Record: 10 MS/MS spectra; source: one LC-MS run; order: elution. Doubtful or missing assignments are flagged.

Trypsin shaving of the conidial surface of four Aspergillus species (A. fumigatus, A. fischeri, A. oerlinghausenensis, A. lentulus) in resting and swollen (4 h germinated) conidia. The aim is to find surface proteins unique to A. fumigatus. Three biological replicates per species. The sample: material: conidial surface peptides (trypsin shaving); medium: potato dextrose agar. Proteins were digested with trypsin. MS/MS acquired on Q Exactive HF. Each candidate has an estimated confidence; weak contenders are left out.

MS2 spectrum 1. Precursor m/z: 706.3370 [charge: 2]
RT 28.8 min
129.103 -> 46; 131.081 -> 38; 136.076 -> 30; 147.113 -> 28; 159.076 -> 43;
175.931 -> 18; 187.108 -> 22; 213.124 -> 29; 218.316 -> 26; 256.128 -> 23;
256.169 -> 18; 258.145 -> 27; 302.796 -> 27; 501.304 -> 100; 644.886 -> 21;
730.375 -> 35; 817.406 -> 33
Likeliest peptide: SAVSSYSGGDPSAVK (90%)
Modifications: none
Chemical formula: C59H94N16O24
Termini: one end was not made by the enzyme
Marked peaks: 501.304 -> y5, 129.103 -> y1-H2O, 159.076 -> b2, 131.081 -> a2, 730.375 -> y8, 817.406 -> y9, 136.076 -> Imm-Y, 147.113 -> y1, 258.145 -> b3, 256.128 -> internal PSA, 187.108 -> internal VS

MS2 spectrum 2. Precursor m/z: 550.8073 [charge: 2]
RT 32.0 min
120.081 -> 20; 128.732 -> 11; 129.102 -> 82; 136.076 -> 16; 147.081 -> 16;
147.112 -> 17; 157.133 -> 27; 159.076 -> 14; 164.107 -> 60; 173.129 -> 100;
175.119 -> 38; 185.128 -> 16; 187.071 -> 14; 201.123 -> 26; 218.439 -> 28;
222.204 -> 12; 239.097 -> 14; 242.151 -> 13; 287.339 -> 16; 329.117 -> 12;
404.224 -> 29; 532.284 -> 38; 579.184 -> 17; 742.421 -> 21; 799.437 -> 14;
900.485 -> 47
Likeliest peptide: TVTGPLQGTAR (99%)
Modifications: none
Chemical formula: C46H81N15O16
Termini: one end was not made by the enzyme
Marked peaks: 173.129 -> a2, 900.485 -> y9, 175.119 -> y1, 532.284 -> y5, 404.224 -> y4, 201.123 -> b2, 742.421 -> y7, 799.437 -> y8, 159.076 -> internal TG, 242.151 -> internal LQ

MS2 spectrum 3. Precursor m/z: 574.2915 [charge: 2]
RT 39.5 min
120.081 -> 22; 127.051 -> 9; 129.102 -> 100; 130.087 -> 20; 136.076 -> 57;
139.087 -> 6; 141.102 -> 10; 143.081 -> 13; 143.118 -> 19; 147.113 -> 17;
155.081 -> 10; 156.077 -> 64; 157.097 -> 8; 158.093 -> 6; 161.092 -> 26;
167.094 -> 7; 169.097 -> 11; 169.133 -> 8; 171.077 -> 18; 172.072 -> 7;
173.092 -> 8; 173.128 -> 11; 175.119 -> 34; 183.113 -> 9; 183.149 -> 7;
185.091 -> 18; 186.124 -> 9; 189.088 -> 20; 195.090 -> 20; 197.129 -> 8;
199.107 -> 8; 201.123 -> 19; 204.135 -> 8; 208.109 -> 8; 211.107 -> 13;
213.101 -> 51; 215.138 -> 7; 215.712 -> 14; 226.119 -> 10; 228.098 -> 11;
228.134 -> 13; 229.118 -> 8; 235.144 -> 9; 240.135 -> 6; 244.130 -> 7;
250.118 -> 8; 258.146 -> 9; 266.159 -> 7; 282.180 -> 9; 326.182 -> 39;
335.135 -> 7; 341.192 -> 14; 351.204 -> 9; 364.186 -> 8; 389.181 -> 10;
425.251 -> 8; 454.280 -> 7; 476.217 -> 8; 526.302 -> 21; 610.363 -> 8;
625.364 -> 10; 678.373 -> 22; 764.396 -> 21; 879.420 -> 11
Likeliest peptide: TSGNYVTVIGH (99%)
Modifications: none
Chemical formula: C50H78N14O17
Termini: one end was not made by the enzyme
Marked peaks: 156.077 -> y1, 136.076 -> Imm-Y, 213.101 -> y2, 326.182 -> y3, 161.092 -> a2, 526.302 -> y5, 189.088 -> b2, 171.077 -> b2-H2O, 228.098 -> b3-H2O, 625.364 -> y6, 364.186 -> internal YVT, 425.251 -> y4, 335.135 -> internal GNY

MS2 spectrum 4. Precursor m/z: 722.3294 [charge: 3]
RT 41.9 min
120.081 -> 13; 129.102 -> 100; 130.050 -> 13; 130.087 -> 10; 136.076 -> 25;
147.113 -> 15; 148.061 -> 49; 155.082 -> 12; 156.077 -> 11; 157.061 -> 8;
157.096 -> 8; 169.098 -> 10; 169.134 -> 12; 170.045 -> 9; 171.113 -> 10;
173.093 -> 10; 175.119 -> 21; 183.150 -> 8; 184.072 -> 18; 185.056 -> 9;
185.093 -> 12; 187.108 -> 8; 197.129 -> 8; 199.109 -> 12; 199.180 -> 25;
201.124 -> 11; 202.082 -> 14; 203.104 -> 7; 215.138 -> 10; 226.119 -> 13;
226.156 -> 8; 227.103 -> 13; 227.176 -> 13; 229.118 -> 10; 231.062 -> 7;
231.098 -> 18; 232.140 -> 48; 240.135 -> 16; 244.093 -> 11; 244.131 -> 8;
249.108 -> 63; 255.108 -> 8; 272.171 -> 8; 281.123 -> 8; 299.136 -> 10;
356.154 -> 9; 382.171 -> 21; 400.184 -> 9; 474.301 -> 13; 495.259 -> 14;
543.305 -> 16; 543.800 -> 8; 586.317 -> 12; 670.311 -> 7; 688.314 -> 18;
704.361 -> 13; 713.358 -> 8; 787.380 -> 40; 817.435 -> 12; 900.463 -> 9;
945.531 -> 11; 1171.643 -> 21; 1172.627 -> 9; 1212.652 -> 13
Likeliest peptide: KLEDSDVIDDSNSPSNTVTE (90%)
Modifications: none
Chemical formula: C87H141N23O41
Termini: one end was not made by the enzyme
Marked peaks: 249.108 -> y2, 148.061 -> y1, 787.380 -> b7, 231.098 -> y2-H2O, 688.314 -> b6, 130.050 -> y1-H2O, 299.136 -> internal NSP, 900.463 -> b8, 400.184 -> internal PSNT, 281.123 -> internal NSP-H2O, 670.311 -> b6-H2O

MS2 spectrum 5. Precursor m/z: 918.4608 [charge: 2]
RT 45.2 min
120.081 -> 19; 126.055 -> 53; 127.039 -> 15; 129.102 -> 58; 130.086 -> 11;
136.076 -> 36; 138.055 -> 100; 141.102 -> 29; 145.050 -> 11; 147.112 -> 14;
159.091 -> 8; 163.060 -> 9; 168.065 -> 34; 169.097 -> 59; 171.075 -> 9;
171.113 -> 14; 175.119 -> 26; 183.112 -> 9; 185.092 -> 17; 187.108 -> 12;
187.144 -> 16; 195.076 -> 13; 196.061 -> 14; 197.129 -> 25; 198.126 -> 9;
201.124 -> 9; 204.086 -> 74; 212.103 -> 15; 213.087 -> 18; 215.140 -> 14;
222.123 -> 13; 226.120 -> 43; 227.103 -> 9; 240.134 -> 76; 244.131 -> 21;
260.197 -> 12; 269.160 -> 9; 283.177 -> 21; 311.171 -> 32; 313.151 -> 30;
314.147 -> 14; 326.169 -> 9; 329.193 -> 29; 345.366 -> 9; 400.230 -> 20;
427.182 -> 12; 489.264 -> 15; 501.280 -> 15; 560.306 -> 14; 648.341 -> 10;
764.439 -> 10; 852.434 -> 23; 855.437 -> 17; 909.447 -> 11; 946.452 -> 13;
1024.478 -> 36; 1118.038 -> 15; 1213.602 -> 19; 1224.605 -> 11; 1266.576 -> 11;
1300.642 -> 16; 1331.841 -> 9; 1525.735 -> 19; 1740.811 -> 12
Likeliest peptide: APAAPQSPEEANLANDLK (99%)
Modifications: none
Chemical formula: C78H126N22O29
Termini: one end was not made by the enzyme
Marked peaks: 240.134 -> b3, 169.097 -> b2, 129.102 -> y1-H2O, 311.171 -> b4, 313.151 -> internal PQS, 141.102 -> a2, 283.177 -> a4, 1213.602 -> y11, 1525.735 -> y14, 1300.642 -> y12, 489.264 -> y4, 560.306 -> y5, 147.112 -> y1, 222.123 -> b3-H2O, 260.197 -> y2, 427.182 -> internal PEEA, 130.086 -> y1-NH3, 909.447 -> precursor-H2O++

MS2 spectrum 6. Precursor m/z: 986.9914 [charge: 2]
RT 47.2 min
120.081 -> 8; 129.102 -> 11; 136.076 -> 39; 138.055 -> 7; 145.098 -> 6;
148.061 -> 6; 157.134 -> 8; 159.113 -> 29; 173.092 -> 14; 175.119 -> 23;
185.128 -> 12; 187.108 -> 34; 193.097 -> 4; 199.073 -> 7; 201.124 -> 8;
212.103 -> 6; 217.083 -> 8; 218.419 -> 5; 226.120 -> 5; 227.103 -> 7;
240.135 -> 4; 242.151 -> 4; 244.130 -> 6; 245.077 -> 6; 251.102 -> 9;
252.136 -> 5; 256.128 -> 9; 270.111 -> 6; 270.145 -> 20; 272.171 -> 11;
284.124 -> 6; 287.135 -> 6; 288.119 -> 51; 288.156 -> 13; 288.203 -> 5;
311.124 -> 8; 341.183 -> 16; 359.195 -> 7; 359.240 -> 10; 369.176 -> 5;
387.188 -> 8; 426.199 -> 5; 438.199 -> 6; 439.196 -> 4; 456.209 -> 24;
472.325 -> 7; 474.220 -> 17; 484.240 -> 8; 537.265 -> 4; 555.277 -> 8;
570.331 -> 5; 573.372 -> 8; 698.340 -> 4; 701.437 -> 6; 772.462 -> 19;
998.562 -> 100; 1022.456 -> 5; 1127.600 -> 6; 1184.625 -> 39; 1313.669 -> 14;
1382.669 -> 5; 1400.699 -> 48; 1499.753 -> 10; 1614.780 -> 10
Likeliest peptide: SVTADVSEGEPEAQTLAIR (99%)
Modifications: none
Chemical formula: C82H137N23O33
Termini: one end was not made by the enzyme
Marked peaks: 998.562 -> y9, 288.119 -> internal TAD, 1400.699 -> y13, 1184.625 -> y11, 187.108 -> b2, 159.113 -> a2, 456.209 -> b5-H2O, 175.119 -> y1, 270.145 -> b3-H2O, 772.462 -> y7, 474.220 -> b5, 341.183 -> b4-H2O, 173.092 -> internal TA, 1313.669 -> y12, 288.156 -> b3, 185.128 -> internal LA, 359.240 -> y3, 1499.753 -> y14, 217.083 -> internal SE, 387.188 -> internal VTAD, 157.134 -> internal LA-CO, 573.372 -> y5, 201.124 -> internal VT, 555.277 -> b6-H2O, 199.073 -> internal SE-H2O, 227.103 -> internal EP, 359.195 -> b4, 472.325 -> y4, 701.437 -> y6, 270.111 -> internal TAD-H2O, 145.098 -> internal TA-CO, 1127.600 -> y10, 284.124 -> internal GEP, 426.199 -> internal PEAQ, 288.203 -> y2

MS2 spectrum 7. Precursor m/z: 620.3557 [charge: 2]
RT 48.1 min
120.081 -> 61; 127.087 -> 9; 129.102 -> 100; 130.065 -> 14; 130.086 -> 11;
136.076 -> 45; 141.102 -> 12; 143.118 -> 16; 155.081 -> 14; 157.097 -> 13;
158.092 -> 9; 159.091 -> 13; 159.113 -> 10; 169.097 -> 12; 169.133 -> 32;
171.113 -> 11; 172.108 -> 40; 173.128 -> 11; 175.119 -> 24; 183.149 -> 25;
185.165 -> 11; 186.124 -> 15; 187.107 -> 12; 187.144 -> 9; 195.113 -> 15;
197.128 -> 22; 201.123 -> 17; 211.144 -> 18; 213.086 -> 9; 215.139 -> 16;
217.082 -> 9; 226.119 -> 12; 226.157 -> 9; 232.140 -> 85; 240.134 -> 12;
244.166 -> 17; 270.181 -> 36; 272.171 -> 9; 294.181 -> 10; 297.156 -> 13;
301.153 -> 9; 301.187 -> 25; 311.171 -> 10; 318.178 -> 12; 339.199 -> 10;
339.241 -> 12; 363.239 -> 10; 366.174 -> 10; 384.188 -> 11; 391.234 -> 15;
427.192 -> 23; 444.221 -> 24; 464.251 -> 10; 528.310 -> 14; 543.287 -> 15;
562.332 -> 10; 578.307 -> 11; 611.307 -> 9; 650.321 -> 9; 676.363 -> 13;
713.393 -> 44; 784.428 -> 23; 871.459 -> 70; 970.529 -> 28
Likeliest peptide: VGIVSAGLVPDGR (99%)
Modifications: none
Chemical formula: C54H94N16O17
Termini: one end was not made by the enzyme
Marked peaks: 129.102 -> a2, 232.140 -> y2, 871.459 -> y9, 713.393 -> y7, 270.181 -> b3, 970.529 -> y10, 444.221 -> y4, 175.119 -> y1, 784.428 -> y8, 427.192 -> y4-NH3, 543.287 -> y5, 157.097 -> b2, 158.092 -> y1-NH3

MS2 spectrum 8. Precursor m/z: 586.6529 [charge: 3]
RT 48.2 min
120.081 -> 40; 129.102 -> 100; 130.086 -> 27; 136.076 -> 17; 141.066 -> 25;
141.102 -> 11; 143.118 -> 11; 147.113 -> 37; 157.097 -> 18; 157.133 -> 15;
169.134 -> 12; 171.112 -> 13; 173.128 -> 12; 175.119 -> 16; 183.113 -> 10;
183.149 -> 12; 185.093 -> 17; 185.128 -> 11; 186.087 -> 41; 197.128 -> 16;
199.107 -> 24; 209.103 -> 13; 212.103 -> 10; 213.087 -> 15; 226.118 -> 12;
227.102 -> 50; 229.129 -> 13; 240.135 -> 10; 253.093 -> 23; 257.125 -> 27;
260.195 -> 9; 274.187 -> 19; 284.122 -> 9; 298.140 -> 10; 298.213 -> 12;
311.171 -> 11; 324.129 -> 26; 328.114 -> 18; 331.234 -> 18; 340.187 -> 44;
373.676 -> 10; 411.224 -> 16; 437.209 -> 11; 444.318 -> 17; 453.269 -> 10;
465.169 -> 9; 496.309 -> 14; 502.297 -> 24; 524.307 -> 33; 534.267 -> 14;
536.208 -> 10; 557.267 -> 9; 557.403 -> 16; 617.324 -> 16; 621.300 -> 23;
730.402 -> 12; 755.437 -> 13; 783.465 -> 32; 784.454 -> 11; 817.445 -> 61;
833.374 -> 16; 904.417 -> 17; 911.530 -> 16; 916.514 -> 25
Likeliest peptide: SPIAHDPDAAPEIIAIK (65%); SPIAHDPDAAPEIIALK (35%)
I/L variants: identical fragment masses.
Marked peaks under the best match: 129.102 -> y1-H2O, 147.113 -> y1, 130.086 -> y1-NH3, 621.300 -> b6, 157.097 -> a2, 331.234 -> y3, 904.417 -> b9, 185.093 -> b2, 444.318 -> y4, 557.403 -> y5, 833.374 -> b8, 260.195 -> y2

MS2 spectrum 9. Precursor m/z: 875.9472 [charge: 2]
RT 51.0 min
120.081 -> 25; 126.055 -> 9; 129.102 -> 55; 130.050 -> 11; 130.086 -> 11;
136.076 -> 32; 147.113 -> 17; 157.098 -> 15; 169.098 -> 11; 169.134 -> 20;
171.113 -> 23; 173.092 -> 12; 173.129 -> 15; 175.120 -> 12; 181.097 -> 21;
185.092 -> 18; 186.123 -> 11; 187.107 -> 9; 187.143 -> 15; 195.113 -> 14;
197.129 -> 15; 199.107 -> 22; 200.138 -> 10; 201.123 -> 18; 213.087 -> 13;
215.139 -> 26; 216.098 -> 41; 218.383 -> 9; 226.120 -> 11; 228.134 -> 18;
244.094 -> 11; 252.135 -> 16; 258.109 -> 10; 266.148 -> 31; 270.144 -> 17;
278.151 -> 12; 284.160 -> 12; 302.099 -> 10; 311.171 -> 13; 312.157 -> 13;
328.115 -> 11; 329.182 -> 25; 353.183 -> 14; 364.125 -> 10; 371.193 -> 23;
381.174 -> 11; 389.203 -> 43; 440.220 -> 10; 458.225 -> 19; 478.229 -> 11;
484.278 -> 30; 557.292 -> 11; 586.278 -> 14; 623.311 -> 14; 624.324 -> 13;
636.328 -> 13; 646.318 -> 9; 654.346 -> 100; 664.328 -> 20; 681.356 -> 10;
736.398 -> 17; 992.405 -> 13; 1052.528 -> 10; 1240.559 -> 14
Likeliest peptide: TNLEQIPDVSPPAPTAT (99%)
Modifications: none
Chemical formula: C76H123N19O28
Termini: one end was not made by the enzyme
Marked peaks: 654.346 -> y7, 389.203 -> y4, 216.098 -> b2, 266.148 -> internal PPA, 484.278 -> internal LEQI, 329.182 -> b3, 371.193 -> y4-H2O, 458.225 -> b4, 270.144 -> internal APT, 252.135 -> internal APT-H2O, 586.278 -> b5, 353.183 -> internal SPPA, 312.157 -> b3-NH3, 311.171 -> b3-H2O, 173.092 -> y2-H2O, 284.160 -> internal VSP, 557.292 -> y6, 1052.528 -> y11, 681.356 -> b6-H2O

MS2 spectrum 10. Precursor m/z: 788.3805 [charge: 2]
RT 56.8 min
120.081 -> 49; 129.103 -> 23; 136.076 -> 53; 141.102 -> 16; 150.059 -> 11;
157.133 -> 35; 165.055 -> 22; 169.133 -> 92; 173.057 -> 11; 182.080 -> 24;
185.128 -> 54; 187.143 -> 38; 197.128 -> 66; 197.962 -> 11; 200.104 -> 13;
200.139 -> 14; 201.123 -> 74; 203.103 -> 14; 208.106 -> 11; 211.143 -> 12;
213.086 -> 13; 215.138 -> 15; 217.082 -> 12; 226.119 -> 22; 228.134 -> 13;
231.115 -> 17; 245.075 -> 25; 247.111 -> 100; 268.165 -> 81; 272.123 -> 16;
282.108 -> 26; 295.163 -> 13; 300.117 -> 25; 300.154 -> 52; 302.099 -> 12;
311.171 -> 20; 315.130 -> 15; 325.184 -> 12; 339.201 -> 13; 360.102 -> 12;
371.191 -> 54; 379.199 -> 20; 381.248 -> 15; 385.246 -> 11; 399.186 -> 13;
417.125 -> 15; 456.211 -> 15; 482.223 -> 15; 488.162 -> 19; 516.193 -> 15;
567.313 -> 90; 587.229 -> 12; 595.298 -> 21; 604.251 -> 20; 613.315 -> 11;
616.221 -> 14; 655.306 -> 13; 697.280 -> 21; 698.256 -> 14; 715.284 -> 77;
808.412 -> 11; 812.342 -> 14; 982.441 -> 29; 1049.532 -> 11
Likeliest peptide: VGDEDAQPVALADIY (99%)
Modifications: none
Chemical formula: C69H106N16O26
Termini: one end was not made by the enzyme
Marked peaks: 715.284 -> b7, 136.076 -> Imm-Y, 982.441 -> b10, 182.080 -> y1, 129.103 -> a2, 697.280 -> b7-H2O, 272.123 -> b3, 516.193 -> b5, 812.342 -> b8, 698.256 -> b7-NH3, 295.163 -> y2, 587.229 -> b6